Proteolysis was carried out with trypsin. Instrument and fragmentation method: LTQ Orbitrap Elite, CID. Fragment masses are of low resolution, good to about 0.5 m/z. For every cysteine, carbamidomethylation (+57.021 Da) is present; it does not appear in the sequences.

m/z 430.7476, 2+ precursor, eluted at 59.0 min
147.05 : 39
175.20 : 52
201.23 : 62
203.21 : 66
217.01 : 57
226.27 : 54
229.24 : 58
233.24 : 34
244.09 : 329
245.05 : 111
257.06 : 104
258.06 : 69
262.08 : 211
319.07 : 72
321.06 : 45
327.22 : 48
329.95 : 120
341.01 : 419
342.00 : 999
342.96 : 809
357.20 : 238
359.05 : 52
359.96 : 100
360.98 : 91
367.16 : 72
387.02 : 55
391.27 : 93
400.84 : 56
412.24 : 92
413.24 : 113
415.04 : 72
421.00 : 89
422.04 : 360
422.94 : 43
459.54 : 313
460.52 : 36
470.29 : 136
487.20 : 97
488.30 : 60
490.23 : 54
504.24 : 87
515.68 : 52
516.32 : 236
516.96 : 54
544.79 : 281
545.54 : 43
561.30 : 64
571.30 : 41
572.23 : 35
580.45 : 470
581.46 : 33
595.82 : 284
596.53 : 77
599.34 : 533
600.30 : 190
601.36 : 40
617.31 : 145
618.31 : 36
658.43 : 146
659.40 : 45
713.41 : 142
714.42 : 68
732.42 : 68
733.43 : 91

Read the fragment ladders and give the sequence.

In neutral form, the 2+ precursor at m/z 430.7476 has a mass of 859.481 Da.

y series, reading in from the C-terminus, initial value water plus a proton (19.018):
y1 147.05: +128.03 = K/Q
y2 244.09: +97.04 = P
y3 357.20: +113.11 = L/I
y4 470.29: +113.09 = L/I
y5 599.34: +129.05 = E
y6 713.41: +114.07 = N
The last y ion falls 147.08 short of MH+, which corresponds to F

Reading from the N-terminal end, the b series starts at a proton (1.007):
b2 262.08: +261.07 = a mass that would fit C(+57.02) + T, or F + N, or M(+15.99) + N
b3 391.27: +129.19 = E
b4 504.24: +112.97 = L/I
b5 617.31: +113.07 = L/I
From the final b ion to the whole peptide (MH+ minus water): 225.17 = a mass that would fit K/Q + P

The peptide in the match is FNEILPK, at 859.480 Da by calculation. These steps cannot tell L from I or K from Q.

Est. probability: 0.99
Interpreted peaks:
m/z 599.34: y5
m/z 422.04: parent-H2O²⁺
m/z 244.09: y2
m/z 357.20: y3
m/z 262.08: b2
m/z 617.31: b5
m/z 713.41: y6
m/z 470.29: y4
m/z 487.20: b4-NH3
m/z 391.27: b3
m/z 504.24: b4
m/z 147.05: y1
m/z 618.31: b5 M+1